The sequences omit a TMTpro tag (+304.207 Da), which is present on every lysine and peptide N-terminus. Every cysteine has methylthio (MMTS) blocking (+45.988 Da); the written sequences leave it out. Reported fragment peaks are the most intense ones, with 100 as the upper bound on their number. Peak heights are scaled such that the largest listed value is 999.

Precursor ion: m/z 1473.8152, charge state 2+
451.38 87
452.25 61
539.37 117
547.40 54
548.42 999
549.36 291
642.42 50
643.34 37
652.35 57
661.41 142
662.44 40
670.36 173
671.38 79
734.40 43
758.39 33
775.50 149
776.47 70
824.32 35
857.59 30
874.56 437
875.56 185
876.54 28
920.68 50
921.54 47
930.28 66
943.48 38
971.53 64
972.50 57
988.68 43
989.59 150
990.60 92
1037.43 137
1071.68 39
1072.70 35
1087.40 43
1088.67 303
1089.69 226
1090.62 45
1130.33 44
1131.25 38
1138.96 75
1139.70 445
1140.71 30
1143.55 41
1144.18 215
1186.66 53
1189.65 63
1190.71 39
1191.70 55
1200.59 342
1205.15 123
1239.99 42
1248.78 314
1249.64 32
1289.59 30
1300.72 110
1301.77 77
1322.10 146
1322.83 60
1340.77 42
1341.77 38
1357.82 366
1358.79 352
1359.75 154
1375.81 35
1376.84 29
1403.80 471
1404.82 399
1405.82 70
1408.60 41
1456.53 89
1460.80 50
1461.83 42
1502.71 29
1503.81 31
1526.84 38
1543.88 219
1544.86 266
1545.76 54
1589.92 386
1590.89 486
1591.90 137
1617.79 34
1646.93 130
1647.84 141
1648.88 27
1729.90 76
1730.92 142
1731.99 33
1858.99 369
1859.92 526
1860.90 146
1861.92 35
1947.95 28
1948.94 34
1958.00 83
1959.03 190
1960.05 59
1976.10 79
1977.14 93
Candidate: FSMPGFKGEGPDVDVNLPK - 0.99
Mods: only the fixed ones; Calculated mass: 2945.6143 Da; Precursor error: +0.5 ppm; Explained intensity: 67%; Backbone bonds with an ion: 15 of 18; Neutral mass: 2945.616 Da; Order taken from the database: P4-F6, P11-D12
Peak labels: 451.38 y1, 452.25 b1, 539.37 b2, 548.42 y2, 549.36 y2+i, 642.42 a3, 652.35 b3-H2O, 661.41 y3, 662.44 y3+i, 670.36 b3, 671.38 b3+i, 758.39 y4-NH3, 775.50 y4, 776.47 y4+i, 857.59 y5-NH3, 874.56 y5, 875.56 y5+i, 943.48 a6, 971.53 b6, 988.68 y13^2, 989.59 y6, 990.60 y6+i, 1071.68 y7-NH3, 1088.67 y7, 1089.69 y7+i, 1186.66 y8-NH3, 1200.59 b17^2, 1205.15 y17^2, 1300.72 y9, 1301.77 y9+i, 1340.77 y10-NH3, 1341.77 y10-NH3+i, 1357.82 y10, 1358.79 y10+i, 1375.81 a7, 1403.80 b7, 1404.82 b7+i, 1460.80 b8, 1461.83 b8+i, 1526.84 y12-NH3, 1543.88 y12, 1589.92 b9, 1646.93 b10, 1647.84 b10+i, 1858.99 b12, 1859.92 b12+i, 1958.00 b13, 1959.03 y13-NH3, 1960.05 y13-NH3+i, 1976.10 y13, 1977.14 y13+i

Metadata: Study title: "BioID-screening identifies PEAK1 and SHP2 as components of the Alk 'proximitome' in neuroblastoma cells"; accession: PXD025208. The sample was taken from Homo sapiens. Recorded for this sample: strain: neuroblastoma cell line expressing inducible ALK-BirA*; material: cells; extract: streptavidin pull-down of biotinylated proteins. The peptides come from proteins digested with trypsin. Instrument: Orbitrap Fusion Lumos, CID. Expect fragment mass errors of up to 0.5 m/z.